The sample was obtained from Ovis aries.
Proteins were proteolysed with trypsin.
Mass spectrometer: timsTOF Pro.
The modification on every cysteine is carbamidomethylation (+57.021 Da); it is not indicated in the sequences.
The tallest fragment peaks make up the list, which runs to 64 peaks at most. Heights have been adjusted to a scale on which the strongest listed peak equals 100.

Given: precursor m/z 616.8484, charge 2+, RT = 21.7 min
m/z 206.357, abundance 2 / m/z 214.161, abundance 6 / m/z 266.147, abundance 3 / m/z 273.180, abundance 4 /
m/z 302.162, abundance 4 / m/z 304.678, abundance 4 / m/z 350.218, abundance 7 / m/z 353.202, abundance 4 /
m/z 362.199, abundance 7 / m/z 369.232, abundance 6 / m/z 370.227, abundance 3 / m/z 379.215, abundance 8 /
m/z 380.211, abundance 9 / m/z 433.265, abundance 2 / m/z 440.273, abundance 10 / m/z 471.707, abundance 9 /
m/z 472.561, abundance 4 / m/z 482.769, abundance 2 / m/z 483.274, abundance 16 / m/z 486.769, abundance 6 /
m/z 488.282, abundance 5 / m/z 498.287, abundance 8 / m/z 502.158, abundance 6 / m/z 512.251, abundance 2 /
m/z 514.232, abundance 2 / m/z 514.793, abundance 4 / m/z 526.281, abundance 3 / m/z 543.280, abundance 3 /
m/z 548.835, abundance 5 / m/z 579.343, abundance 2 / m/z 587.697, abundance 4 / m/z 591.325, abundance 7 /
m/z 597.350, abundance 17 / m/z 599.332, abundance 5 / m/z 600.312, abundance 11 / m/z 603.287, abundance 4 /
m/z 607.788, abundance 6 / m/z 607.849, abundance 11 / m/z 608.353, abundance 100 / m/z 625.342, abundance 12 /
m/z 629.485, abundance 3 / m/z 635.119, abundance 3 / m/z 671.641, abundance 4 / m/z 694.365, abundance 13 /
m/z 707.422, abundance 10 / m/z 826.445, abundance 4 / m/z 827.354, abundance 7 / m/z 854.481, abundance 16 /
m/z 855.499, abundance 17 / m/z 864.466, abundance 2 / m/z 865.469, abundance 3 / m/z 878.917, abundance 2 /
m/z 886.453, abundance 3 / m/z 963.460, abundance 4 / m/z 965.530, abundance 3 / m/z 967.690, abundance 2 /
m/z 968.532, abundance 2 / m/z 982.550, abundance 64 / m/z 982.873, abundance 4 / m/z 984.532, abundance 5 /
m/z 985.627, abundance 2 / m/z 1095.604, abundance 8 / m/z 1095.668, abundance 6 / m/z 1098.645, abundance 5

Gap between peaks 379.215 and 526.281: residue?
Subtraction gives 147.066, which matches the residue mass of phenylalanine (F) (147.068).

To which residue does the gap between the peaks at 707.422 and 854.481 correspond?
gap=147.059; residue=phenylalanine (F); residue mass=147.068

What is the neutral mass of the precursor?
Subtract 1.00728 from the m/z and multiply the result by 2: 1231.682 Da.

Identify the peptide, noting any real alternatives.
#1 HLQFVPAAPPR, 99%

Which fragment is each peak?
608.353 (y6); 304.678 (y6^2+); 707.422 (y7); 854.481 (y8); 982.550 (y9); 379.215 (b3); 526.281 (b4); 625.342 (b5); 864.466 (b8); 591.325 (y6-NH3); 965.530 (y9-NH3); 498.287 (a4); 597.350 (a5); 607.849 (precursor-H2O^2+)

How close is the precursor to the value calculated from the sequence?
Since the calculated m/z is 616.8486, the error works out to -0.3 ppm.